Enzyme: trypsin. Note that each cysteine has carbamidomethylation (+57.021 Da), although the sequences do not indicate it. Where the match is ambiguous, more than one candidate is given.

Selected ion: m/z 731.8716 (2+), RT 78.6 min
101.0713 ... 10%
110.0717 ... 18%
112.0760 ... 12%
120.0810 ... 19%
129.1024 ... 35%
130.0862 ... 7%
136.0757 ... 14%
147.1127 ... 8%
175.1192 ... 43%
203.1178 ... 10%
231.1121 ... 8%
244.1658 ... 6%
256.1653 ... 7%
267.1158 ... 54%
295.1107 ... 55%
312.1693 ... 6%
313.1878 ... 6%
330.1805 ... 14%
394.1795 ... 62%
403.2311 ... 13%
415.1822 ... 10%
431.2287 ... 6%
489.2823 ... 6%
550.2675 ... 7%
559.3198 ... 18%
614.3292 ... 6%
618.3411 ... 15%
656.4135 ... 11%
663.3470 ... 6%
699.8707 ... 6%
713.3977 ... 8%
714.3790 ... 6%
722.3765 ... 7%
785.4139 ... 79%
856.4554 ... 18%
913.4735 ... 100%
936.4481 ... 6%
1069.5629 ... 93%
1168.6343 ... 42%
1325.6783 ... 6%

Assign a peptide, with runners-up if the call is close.
M(ox)FVK(fo)GAPEGVIDR
Est. probability: 0.90

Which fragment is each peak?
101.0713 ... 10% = none
110.0717 ... 18% = none
112.0760 ... 12% = none
120.0810 ... 19% = immonium F
129.1024 ... 35% = none
130.0862 ... 7% = none
136.0757 ... 14% = none
147.1127 ... 8% = none
175.1192 ... 43% = y1
203.1178 ... 10% = none
231.1121 ... 8% = b2-CH4SO
244.1658 ... 6% = none
256.1653 ... 7% = int VK(fo)
267.1158 ... 54% = a2
295.1107 ... 55% = b2
312.1693 ... 6% = none
313.1878 ... 6% = int VK(fo)G
330.1805 ... 14% = b3-CH4SO
394.1795 ... 62% = b3
403.2311 ... 13% = y3
415.1822 ... 10% = none
431.2287 ... 6% = none
489.2823 ... 6% = none
550.2675 ... 7% = b4
559.3198 ... 18% = y5
614.3292 ... 6% = b6-CH4SO
618.3411 ... 15% = none
656.4135 ... 11% = none
663.3470 ... 6% = none
699.8707 ... 6% = precursor-CH4SO 2+
713.3977 ... 8% = none
714.3790 ... 6% = none
722.3765 ... 7% = none
785.4139 ... 79% = y7
856.4554 ... 18% = y8
913.4735 ... 100% = y9
936.4481 ... 6% = none
1069.5629 ... 93% = y10
1168.6343 ... 42% = y11
1325.6783 ... 6% = none

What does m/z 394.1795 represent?
m/z 394.1795 represents b3, namely the first 3 residues (MFV), charge 1+.

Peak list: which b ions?
b2, b3 and b4.

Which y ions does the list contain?
y1, y3, y5, y7, y8, y9, y10 and y11.